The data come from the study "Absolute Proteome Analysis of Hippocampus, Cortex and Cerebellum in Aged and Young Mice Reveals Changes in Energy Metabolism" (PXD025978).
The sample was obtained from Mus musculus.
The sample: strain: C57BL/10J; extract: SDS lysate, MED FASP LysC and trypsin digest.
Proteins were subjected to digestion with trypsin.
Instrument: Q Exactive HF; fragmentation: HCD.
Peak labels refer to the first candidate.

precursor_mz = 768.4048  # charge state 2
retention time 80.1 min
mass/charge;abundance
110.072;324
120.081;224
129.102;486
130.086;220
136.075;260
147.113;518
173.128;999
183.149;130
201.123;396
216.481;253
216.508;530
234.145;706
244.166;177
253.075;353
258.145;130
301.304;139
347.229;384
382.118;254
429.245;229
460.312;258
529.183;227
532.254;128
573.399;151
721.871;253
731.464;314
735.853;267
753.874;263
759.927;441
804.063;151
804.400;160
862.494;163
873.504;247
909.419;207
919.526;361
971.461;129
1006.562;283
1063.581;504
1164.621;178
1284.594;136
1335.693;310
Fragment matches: y1+ = 147.113, b2+ = 258.145, y1-H2O+ = 129.102, y1-NH3+ = 130.086, Y immonium = 136.075
Potential peptides:
1. KEGRWVIYNDQK (prob. 0.50)
2. SARNTSTQNSKITK (prob. 0.10)
Measured neutral mass: 1534.795 Da